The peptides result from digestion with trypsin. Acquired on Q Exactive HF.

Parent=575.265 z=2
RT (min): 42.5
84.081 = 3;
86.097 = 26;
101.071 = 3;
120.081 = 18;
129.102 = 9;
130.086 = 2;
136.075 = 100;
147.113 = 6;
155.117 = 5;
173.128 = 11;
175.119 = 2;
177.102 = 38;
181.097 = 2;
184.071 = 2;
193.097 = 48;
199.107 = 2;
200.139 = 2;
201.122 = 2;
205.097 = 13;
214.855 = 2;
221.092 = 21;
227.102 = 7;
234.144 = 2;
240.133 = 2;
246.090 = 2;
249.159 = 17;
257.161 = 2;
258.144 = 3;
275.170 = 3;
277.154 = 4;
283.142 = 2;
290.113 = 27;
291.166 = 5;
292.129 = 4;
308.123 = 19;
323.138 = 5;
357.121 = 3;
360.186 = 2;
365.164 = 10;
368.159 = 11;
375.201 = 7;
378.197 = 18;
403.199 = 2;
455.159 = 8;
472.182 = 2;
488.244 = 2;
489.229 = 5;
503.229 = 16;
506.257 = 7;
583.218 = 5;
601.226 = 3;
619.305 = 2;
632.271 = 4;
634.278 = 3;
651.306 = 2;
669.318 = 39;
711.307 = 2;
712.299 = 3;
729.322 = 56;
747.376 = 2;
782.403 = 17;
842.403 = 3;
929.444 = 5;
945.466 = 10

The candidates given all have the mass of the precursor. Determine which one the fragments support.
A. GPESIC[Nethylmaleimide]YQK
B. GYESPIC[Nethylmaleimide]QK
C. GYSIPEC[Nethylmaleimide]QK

C; GYSIPEC[Nethylmaleimide]QK. Per candidate, the matched b and y ions number 3 for A, 5 for B and 10 for C.

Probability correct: 0.99
Annotated peaks:
y1 +K 147.113
y2 +Q 275.170
y3 +C[Nethylmaleimide] 503.229
y4 +E 632.271
y5 +P 729.322
y5^2+ 365.164
y6 +I 842.403
y7 +S 929.444
b2 +GY 221.092
b3 +S 308.123
y1-18 129.102
y1-17 130.086
y2-18 257.161
y2-17 258.144
y5-18 711.307
y5-17 712.299
b3-18 290.113
b4-18 403.199
a2 193.097
internal-SI-28 173.128
internal-PE-28 199.107
internal-SI 201.122
internal-PE 227.102
internal-C[Nethylmaleimide]Q 357.121
internal-PEC[Nethylmaleimide] 455.159
internal-PEC[Nethylmaleimide]Q 583.218
immonium K-17 84.081
immonium L/I 86.097
immonium Q 101.071
immonium Y 136.075
Probable second peptide in the scan: GFYIYQSGSK (2+), giving b2 205.097, y2 234.144, y3 291.166, b3 368.159, y4 378.197, y5 506.257, y6 669.318, y7 782.403, y8 945.466